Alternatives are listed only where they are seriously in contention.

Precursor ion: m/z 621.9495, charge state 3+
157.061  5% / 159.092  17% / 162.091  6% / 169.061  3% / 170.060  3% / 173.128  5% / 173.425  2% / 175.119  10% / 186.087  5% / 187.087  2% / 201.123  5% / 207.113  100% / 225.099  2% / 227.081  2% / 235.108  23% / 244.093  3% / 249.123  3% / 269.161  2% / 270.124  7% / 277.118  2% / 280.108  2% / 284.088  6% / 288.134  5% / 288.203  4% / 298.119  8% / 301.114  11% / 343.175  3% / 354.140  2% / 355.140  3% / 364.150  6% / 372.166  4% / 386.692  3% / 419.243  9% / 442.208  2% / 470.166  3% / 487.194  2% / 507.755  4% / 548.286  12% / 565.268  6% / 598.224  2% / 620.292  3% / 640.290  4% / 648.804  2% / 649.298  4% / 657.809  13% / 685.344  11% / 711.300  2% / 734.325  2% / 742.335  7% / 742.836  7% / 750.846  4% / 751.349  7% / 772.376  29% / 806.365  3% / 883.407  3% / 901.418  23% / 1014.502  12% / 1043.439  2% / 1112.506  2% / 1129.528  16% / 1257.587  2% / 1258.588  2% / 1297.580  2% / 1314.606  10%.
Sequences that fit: {"SFEWGQDLESHEMLR": "99%"}
Elemental formula: C81H118N22O27S
Precursor mass error: +0.5 ppm
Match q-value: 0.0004
Precursor neutral mass: 1862.827 Da
Order taken from the database: S1-F2
Peaks accounted for: immonium W = 159.092; y(1) = 175.119; internal GQ = 186.087; a(2) = 207.113; internal SH = 225.099; b(2) = 235.108; internal QD = 244.093; internal FE-CO = 249.123; internal FE = 277.118; y(2) = 288.203; internal GQD = 301.114; y(5)++ = 343.175; internal ESH = 354.140; b(3) = 364.150; internal WGQ = 372.166; y(6)++ = 386.692; y(3) = 419.243; y(7)-H2O++ = 442.208; internal WGQD = 487.194; y(8)++ = 507.755; y(4) = 548.286; y(9)++ = 565.268; y(10)-H2O++ = 620.292; y(11)-H2O++ = 648.804; y(11)-NH3++ = 649.298; y(11)++ = 657.809; y(5) = 685.344; y(12)-NH3++ = 742.335; y(12)-NH3++ M+1 = 742.836; y(12)++ = 750.846; y(12)++ M+1 = 751.349; y(6) = 772.376; y(13)-H2O++ = 806.365; y(7)-H2O = 883.407; y(7) = 901.418; y(8) = 1014.502; y(9)-NH3 = 1112.506; y(9) = 1129.528; y(10) = 1257.587; y(10) M+1 = 1258.588; y(11)-NH3 = 1297.580; y(11) = 1314.606

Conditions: Proteins were digested with trypsin. The peptide ions were fragmented by HCD; the mass spectrometer was Orbitrap Fusion.